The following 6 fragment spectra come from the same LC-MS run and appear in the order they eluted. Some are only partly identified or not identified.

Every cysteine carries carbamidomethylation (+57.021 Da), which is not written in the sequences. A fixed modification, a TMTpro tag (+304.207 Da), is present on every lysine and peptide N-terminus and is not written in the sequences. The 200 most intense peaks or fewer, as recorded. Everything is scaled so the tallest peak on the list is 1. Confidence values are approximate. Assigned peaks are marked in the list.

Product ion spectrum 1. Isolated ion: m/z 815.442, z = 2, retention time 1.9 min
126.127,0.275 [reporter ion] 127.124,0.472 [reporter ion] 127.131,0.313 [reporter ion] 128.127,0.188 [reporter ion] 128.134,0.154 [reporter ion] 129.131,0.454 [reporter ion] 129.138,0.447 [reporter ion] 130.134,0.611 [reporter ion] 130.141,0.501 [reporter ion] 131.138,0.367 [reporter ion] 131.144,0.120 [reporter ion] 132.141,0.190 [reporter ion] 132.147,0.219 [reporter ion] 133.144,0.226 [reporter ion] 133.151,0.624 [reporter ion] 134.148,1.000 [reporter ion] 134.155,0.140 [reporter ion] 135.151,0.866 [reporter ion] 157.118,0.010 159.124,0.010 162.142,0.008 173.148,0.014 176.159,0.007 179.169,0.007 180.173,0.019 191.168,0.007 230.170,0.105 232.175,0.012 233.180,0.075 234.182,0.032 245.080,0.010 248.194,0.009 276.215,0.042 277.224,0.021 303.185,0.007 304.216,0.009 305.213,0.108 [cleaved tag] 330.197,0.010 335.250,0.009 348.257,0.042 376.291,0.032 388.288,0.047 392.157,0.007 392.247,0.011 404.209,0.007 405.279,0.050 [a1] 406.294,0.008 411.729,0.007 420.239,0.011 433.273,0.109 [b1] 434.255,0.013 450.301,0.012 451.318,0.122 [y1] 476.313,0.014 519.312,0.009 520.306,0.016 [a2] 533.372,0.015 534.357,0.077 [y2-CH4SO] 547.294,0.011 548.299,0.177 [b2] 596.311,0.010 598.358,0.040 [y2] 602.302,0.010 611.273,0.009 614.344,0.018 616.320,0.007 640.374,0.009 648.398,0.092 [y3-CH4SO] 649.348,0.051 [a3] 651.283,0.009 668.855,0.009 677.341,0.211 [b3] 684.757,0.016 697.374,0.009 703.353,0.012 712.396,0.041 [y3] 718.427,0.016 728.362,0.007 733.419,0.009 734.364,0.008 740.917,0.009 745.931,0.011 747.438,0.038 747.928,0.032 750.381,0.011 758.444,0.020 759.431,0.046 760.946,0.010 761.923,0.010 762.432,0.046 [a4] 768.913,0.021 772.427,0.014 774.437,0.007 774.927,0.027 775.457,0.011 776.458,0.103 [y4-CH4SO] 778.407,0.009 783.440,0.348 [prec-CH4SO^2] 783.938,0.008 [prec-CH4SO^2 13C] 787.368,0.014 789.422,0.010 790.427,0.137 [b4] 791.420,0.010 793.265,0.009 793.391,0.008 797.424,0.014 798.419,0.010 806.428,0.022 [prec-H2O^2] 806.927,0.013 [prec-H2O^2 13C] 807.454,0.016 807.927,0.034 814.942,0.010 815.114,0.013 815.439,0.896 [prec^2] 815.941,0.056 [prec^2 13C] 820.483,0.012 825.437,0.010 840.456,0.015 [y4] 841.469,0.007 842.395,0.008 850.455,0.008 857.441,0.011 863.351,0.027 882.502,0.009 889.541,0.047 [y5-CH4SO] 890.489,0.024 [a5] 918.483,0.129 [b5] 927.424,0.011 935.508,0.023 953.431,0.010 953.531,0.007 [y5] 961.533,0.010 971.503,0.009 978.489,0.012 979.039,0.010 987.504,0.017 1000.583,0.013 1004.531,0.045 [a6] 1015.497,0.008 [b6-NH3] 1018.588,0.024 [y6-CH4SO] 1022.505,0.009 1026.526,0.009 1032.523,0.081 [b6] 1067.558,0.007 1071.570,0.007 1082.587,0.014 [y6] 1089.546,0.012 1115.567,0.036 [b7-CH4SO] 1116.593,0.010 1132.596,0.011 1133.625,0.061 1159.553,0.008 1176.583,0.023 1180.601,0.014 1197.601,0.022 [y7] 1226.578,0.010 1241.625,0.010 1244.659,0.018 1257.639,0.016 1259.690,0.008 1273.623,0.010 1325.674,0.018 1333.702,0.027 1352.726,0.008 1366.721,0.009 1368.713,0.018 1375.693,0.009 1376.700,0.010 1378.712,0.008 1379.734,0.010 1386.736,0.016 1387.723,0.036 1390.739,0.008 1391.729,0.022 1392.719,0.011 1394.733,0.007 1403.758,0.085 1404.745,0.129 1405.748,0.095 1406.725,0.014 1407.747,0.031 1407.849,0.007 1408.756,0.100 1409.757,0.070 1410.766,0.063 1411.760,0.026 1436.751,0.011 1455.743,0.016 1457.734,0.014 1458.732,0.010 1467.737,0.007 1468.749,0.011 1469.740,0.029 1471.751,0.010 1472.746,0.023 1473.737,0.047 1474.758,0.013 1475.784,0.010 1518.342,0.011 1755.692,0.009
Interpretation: QDEIQNM[+15.9949]K
Estimated probability: 99%
Modifications: oxidation on M7 | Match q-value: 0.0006 | From protein: Vimentin (VIM, P08670) | Measured neutral mass: 1628.869 Da | Termini: one end was not made by the enzyme

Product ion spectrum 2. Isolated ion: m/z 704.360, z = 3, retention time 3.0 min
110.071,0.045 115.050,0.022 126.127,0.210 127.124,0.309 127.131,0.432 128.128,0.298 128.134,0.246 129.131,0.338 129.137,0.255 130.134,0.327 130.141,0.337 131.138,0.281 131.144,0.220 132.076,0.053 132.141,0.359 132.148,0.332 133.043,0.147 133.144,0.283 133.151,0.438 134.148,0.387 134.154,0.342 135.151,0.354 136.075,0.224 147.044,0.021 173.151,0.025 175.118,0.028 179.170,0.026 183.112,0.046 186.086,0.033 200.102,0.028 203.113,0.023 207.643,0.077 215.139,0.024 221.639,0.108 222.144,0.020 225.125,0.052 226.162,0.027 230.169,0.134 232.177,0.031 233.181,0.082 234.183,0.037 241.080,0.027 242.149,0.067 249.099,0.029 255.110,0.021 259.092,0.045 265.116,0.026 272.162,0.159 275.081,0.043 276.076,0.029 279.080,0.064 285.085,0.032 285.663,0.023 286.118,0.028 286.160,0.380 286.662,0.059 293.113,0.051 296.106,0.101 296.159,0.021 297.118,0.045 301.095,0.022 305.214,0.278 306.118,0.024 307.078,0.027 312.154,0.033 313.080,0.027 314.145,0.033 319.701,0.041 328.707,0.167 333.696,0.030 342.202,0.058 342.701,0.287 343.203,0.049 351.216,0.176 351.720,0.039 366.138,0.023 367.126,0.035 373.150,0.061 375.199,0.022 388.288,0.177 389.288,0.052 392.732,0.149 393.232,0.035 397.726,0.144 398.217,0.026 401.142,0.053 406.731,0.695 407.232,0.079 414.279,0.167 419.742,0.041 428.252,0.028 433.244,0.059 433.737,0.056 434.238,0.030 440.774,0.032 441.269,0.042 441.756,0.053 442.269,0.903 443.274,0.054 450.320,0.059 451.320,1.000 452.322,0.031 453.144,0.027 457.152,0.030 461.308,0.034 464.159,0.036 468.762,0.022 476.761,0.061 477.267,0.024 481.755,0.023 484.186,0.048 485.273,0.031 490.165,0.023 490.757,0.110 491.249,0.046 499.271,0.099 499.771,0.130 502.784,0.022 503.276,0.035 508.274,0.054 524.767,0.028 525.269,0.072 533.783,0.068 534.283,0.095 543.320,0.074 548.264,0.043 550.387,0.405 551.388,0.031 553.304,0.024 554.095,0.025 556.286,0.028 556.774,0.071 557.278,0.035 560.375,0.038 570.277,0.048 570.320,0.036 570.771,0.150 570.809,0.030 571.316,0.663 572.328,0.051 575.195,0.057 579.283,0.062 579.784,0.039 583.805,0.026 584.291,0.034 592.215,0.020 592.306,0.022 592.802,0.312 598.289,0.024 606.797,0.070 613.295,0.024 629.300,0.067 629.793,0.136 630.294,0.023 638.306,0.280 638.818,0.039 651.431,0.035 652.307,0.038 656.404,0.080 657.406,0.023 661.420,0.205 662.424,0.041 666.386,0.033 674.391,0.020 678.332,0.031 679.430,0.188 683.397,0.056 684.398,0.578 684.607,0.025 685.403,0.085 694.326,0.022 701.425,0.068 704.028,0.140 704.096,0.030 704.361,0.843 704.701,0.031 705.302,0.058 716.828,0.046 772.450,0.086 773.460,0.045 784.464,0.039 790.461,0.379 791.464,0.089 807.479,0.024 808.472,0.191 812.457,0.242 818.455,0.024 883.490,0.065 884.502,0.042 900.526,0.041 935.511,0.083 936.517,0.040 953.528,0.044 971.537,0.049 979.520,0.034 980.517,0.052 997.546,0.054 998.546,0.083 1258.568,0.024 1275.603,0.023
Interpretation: none found
Measured neutral mass: 2110.058 Da

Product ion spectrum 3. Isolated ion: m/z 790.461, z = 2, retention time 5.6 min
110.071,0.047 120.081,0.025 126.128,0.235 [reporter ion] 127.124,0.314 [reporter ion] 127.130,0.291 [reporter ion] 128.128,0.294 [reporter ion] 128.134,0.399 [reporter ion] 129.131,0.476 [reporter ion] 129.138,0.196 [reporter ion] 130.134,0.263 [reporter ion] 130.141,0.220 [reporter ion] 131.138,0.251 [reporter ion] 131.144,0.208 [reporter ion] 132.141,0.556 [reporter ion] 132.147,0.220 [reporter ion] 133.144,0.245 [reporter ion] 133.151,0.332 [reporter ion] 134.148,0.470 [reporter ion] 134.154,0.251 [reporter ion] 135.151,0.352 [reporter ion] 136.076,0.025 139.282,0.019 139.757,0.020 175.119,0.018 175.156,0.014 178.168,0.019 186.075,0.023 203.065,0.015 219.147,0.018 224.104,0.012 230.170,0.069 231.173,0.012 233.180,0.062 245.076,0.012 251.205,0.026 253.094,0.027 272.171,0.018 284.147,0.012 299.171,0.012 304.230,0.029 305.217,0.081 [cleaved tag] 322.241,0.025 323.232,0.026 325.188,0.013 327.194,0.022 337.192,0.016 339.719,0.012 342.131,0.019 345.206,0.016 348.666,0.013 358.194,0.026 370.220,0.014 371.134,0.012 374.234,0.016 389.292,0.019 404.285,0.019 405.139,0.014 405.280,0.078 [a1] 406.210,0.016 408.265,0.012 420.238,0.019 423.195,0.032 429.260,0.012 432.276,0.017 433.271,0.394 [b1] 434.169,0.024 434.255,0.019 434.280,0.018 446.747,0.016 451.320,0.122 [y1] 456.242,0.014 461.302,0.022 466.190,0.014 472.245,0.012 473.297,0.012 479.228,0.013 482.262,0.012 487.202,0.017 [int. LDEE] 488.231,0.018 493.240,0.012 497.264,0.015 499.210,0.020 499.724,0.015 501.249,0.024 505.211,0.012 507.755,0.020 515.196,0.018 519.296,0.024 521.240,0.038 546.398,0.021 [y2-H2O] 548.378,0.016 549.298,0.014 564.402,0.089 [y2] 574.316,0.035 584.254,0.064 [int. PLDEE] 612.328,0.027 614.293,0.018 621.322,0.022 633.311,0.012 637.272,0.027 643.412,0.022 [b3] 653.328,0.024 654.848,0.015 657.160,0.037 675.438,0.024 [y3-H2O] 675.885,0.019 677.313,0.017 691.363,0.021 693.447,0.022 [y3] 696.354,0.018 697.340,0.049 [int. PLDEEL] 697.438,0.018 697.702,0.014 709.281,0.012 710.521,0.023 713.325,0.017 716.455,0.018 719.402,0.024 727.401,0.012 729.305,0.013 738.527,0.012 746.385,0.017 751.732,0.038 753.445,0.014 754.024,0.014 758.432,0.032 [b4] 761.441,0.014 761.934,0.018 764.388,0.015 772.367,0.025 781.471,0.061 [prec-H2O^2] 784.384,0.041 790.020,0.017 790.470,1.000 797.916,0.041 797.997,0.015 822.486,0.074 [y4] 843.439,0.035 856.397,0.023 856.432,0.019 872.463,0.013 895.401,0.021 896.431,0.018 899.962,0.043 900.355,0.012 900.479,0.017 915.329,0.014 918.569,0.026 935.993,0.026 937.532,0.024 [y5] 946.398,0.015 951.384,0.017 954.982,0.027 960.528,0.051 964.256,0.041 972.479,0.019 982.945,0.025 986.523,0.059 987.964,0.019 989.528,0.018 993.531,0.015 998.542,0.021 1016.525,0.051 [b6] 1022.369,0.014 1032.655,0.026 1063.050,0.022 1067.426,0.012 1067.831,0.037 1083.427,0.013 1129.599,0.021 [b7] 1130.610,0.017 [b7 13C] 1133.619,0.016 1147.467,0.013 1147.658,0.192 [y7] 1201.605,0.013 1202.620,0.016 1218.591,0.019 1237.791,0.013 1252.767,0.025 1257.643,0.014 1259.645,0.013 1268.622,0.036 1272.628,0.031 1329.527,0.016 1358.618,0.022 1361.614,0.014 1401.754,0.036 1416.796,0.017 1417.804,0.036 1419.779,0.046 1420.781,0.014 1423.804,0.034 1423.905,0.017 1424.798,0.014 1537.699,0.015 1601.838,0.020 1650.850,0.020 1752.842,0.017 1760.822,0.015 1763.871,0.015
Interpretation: QPLDEELK
Estimated probability: 99%
Modifications: only the fixed ones | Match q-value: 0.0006 | From protein: Sodium/potassium-transporting ATPase subunit alpha-1 (ATP1A1, P05023) | Measured neutral mass: 1578.907 Da | Termini: one end was not made by the enzyme

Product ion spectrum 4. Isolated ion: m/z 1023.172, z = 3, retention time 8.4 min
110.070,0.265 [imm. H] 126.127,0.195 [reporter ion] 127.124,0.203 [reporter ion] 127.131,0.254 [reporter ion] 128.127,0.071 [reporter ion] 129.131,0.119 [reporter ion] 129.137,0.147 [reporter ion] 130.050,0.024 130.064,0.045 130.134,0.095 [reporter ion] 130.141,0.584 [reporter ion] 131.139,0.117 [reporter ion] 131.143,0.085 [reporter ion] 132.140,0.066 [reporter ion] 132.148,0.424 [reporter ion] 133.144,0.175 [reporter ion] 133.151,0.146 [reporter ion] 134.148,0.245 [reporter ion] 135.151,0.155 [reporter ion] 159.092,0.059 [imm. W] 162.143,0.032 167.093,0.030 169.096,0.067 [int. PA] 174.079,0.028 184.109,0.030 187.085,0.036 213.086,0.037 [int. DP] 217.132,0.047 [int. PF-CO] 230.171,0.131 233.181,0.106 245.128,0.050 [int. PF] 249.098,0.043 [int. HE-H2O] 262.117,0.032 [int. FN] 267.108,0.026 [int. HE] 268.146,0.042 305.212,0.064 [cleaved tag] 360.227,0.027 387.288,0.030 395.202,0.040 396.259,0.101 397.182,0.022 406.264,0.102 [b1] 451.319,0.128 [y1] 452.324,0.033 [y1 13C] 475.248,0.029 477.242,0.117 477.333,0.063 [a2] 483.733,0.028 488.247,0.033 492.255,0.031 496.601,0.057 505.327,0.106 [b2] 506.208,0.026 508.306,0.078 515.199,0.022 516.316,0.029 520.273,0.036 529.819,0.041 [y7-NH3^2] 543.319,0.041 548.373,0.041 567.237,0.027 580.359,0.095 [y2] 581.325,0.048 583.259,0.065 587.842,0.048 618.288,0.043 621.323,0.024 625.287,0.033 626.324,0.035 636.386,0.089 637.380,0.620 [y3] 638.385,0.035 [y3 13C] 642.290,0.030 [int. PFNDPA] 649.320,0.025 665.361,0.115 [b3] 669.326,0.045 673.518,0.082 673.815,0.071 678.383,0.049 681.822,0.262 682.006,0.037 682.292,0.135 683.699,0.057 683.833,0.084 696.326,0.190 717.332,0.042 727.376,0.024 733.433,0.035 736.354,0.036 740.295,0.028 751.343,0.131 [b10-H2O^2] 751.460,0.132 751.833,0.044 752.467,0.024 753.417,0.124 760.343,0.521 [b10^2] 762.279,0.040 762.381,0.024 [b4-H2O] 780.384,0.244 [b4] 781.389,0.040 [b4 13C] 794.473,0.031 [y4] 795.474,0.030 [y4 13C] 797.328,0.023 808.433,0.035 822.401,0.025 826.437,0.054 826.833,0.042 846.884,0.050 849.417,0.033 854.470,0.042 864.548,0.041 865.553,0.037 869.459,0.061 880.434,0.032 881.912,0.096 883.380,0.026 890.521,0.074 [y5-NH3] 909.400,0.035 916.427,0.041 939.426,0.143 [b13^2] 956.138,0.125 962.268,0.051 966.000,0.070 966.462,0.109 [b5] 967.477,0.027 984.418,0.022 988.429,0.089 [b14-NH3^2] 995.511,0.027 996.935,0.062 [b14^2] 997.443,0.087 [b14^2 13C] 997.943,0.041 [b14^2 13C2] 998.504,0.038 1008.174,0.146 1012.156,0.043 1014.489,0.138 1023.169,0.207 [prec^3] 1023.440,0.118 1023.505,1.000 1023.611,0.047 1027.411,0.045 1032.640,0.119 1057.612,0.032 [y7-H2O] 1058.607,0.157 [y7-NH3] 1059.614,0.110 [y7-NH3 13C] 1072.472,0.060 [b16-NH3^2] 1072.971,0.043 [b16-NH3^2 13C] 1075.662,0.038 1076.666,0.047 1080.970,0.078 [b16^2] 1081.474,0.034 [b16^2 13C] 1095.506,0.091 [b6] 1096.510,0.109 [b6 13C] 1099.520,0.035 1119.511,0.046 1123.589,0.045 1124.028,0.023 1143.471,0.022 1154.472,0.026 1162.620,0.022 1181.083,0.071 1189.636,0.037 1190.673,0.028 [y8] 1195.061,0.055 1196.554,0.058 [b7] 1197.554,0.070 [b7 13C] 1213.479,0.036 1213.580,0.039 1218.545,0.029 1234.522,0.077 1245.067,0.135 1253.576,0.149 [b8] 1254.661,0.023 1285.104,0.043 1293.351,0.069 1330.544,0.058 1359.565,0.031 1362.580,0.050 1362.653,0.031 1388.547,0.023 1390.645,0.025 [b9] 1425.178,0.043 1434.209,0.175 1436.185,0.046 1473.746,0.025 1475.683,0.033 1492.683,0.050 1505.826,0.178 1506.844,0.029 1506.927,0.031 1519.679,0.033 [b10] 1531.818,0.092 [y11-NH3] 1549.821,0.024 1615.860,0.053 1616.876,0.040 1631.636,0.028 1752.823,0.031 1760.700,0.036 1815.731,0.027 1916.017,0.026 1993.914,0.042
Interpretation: TVCDWETGHEPFNDPALR[+0.9840]GEK
Estimated probability: 90%
Modifications: citrullination on R18 | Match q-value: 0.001 | From protein: Cytoplasmic FMR1-interacting protein 1 (CYFIP1, Q7L576) | Measured neutral mass: 3066.494 Da

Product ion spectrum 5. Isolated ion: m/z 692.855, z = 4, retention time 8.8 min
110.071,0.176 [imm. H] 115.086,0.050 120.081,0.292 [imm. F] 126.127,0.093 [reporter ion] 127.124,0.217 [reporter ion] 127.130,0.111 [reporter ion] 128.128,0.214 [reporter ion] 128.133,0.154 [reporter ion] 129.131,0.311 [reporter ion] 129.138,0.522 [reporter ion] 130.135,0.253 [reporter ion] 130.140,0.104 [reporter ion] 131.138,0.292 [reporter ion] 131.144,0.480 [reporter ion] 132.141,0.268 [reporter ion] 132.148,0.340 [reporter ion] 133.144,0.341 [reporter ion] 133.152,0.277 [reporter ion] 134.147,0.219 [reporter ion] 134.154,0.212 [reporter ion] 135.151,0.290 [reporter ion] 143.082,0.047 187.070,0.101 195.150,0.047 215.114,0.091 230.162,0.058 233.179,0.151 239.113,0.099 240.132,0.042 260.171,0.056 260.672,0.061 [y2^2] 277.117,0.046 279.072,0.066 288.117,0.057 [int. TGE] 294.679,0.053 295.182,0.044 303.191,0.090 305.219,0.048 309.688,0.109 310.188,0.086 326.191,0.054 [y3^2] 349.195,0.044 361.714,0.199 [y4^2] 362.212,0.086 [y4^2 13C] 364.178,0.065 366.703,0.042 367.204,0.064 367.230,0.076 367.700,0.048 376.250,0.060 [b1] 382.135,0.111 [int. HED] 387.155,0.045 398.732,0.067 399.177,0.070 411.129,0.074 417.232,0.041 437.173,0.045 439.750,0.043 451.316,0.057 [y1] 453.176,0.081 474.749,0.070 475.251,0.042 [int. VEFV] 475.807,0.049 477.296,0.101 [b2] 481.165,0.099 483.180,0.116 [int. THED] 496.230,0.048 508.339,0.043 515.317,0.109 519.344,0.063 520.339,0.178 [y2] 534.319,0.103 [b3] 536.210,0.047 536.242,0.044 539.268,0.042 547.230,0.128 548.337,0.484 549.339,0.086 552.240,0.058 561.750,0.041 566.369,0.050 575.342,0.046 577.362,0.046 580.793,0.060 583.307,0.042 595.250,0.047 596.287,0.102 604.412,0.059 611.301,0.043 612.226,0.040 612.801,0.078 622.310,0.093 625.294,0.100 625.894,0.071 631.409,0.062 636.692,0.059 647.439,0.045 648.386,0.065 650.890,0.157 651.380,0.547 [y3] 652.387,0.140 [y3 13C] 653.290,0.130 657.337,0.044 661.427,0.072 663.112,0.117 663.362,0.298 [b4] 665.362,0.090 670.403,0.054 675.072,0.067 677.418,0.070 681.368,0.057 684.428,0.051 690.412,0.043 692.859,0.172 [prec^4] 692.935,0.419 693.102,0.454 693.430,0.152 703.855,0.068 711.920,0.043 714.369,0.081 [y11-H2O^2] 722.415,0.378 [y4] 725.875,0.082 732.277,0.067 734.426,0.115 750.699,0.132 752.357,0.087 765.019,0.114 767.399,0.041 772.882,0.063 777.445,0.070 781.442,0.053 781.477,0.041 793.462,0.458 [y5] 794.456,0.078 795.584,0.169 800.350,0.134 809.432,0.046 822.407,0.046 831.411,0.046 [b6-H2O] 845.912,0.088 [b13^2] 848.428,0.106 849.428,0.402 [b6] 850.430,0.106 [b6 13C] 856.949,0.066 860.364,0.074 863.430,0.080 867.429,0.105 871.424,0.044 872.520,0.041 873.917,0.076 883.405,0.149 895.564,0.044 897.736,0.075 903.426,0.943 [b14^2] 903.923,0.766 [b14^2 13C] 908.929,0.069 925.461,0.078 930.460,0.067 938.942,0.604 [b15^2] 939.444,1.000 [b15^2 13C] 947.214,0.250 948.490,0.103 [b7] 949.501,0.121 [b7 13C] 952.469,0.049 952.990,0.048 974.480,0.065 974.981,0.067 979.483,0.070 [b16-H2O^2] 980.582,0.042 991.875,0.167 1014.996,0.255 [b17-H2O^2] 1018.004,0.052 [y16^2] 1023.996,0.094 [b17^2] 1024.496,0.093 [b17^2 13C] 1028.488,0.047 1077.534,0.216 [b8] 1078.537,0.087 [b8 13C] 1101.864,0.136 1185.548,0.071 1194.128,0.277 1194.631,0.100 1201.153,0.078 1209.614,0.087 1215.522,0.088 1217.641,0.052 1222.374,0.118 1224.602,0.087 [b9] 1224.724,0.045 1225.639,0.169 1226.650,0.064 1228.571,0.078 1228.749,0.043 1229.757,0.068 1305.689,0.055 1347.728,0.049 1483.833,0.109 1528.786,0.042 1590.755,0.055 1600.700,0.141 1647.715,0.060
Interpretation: ATGEADVEFVTHEDAVAAMS[-18.0106]K
Estimated probability: 90%
Modifications: dehydration on S20 | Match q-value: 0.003 | From protein: Heterogeneous nuclear ribonucleoprotein H3 (HNRNPH3, P31942) | Measured neutral mass: 2767.391 Da

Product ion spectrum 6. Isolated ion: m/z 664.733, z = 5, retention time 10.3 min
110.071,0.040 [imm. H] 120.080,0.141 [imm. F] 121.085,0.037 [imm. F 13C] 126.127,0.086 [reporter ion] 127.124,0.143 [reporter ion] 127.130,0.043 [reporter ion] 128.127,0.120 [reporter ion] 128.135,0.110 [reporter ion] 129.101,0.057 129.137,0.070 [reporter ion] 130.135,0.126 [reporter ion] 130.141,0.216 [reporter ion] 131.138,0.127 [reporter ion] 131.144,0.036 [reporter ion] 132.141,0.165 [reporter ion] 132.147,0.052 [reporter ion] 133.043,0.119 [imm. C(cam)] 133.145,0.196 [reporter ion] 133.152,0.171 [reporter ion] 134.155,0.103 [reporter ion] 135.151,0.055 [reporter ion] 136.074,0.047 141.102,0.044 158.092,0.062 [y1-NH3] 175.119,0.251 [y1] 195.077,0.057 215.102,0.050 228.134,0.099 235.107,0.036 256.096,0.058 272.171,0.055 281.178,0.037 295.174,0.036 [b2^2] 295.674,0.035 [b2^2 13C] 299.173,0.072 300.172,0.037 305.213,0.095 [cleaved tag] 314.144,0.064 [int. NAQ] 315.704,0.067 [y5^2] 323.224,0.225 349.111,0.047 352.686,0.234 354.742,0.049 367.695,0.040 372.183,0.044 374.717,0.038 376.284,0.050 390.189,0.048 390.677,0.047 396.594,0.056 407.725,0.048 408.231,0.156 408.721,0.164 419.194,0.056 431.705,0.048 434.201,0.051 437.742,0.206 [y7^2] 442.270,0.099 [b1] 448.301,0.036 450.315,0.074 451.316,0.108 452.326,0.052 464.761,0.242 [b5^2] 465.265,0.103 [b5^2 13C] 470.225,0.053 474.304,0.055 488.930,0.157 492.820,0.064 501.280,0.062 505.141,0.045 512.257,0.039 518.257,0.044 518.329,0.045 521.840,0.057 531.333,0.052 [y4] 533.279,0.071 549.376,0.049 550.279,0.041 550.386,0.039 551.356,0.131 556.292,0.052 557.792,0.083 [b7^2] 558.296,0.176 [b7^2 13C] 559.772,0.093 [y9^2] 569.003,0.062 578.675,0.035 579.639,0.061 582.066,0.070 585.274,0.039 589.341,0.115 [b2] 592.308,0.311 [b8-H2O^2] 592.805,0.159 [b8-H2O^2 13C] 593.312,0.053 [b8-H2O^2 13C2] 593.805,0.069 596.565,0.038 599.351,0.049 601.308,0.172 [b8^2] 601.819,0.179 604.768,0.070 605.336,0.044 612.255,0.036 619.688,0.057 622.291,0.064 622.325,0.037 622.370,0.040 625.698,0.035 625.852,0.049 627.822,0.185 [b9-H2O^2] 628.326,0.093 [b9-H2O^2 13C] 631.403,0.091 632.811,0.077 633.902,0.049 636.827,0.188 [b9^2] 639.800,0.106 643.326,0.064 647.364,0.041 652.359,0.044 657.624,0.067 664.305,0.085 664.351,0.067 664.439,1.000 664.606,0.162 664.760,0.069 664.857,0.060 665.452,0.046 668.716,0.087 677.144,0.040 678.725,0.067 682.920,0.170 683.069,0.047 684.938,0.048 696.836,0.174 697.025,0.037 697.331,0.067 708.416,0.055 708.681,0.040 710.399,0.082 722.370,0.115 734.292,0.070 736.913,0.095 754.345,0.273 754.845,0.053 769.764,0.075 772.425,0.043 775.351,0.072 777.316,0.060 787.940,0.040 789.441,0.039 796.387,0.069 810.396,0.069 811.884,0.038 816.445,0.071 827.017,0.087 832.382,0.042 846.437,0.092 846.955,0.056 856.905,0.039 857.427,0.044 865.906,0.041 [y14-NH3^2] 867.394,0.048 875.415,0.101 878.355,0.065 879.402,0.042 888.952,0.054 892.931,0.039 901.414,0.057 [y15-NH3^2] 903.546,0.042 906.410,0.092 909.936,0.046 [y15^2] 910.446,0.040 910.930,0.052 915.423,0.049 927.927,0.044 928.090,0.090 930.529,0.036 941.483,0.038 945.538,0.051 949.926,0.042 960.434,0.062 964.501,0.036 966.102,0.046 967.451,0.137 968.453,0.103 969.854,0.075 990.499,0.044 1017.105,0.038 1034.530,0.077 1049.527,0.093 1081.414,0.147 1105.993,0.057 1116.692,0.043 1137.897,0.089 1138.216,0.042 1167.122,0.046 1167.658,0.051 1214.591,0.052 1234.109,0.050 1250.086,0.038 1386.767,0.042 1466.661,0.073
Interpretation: HFPELADSAINAQLDLCEDEDVSIRR as its M+2 isotope
Estimated probability: 98%
Modifications: only the fixed ones | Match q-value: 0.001 | From protein: Apoptosis inhibitor 5 (API5, Q9BZZ5) | Measured neutral mass: 3318.629 Da (M+2 peak)

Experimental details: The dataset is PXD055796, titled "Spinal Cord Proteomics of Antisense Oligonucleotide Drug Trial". Material from Homo sapiens was analysed. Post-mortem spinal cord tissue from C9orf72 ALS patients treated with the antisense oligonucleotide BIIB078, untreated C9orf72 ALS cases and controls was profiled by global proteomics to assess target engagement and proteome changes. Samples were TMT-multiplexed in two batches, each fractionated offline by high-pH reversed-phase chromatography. Proteins were cut into peptides with trypsin. Mass spectrometer: Orbitrap Astral. Fragmentation method: HCD.